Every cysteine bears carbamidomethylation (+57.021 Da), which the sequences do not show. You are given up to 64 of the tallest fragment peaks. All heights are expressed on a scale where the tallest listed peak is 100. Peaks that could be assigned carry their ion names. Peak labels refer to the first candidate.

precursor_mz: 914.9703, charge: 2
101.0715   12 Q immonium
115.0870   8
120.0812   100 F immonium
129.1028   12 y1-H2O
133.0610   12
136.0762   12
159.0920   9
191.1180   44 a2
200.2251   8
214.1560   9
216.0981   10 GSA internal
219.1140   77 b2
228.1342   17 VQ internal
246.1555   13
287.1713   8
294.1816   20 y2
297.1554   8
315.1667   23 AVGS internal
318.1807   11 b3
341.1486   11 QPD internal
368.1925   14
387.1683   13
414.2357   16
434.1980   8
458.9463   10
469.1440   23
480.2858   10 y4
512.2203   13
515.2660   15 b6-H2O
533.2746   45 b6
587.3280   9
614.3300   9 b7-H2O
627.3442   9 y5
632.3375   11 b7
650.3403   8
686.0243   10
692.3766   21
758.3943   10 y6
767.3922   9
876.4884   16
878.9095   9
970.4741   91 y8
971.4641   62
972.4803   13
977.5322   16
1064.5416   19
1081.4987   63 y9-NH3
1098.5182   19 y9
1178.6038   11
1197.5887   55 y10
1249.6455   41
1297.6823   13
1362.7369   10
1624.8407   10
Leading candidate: FAVGSAVVQPDMFSVFK
Assignment confidence: very high
Modifications: none | Precursor mass error: +1.7 ppm | Explained intensity: 59% | Backbone bonds with an ion: 10 of 16 | Organism: Trypanosoma brucei | Order not fixed by the main ion series: F1-A2, G4-A6, P10-D11, S14-V15, F16-K17

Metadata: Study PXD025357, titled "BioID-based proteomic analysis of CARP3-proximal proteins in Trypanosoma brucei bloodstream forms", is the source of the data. Sample source (organism): Trypanosoma brucei. Recorded for this sample: material: cells; time: bloodstream form. Enzymatic digestion was performed using trypsin. Recorded on Q Exactive. Multiply charged fragments may be listed at their singly charged m/z, since the data were charge-deconvoluted.